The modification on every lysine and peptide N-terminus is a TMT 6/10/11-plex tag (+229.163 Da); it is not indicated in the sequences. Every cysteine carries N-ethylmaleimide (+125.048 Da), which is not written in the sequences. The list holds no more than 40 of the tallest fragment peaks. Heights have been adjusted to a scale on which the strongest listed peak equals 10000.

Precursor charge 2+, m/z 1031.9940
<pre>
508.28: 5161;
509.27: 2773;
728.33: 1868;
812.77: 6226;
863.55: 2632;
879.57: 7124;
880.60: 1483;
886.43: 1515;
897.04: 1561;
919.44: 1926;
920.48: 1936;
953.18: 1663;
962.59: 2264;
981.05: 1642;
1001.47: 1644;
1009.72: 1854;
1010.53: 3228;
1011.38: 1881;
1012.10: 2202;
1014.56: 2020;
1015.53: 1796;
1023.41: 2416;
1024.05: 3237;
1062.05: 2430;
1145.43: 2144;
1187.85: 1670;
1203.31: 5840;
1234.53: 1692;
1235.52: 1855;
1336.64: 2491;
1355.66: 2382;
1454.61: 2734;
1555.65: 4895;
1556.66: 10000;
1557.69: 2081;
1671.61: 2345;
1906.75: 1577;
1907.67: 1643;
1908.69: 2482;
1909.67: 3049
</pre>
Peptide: YDGYTSCPLVTGYNR
Match probability: 90%
Modified residues: only the fixed ones
Matched intensity: 16%
Backbone bonds with an ion: 4 of 14
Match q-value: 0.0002
Measured neutral mass: 2061.973 Da
Peak labels:
<pre>
508.28: 5161 = b2;
509.27: 2773 = ?;
728.33: 1868 = b4;
812.77: 6226 = ?;
863.55: 2632 = ?;
879.57: 7124 = ?;
880.60: 1483 = ?;
886.43: 1515 = ?;
897.04: 1561 = ?;
919.44: 1926 = y8;
920.48: 1936 = ?;
953.18: 1663 = ?;
962.59: 2264 = ?;
981.05: 1642 = ?;
1001.47: 1644 = ?;
1009.72: 1854 = ?;
1010.53: 3228 = ?;
1011.38: 1881 = ?;
1012.10: 2202 = ?;
1014.56: 2020 = ?;
1015.53: 1796 = ?;
1023.41: 2416 = ?;
1024.05: 3237 = ?;
1062.05: 2430 = ?;
1145.43: 2144 = ?;
1187.85: 1670 = ?;
1203.31: 5840 = ?;
1234.53: 1692 = y10;
1235.52: 1855 = ?;
1336.64: 2491 = b9-H2O;
1355.66: 2382 = ?;
1454.61: 2734 = ?;
1555.65: 4895 = y13;
1556.66: 10000 = ?;
1557.69: 2081 = ?;
1671.61: 2345 = ?;
1906.75: 1577 = ?;
1907.67: 1643 = ?;
1908.69: 2482 = ?;
1909.67: 3049 = ?
</pre>

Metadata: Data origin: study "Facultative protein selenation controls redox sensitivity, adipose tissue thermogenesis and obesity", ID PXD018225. This sample is of Mus musculus origin. Enzymatic digestion was performed using trypsin. Instrument used: LTQ Orbitrap Velos. Fragmentation used: CID. Expect fragment mass errors of up to 0.5 m/z.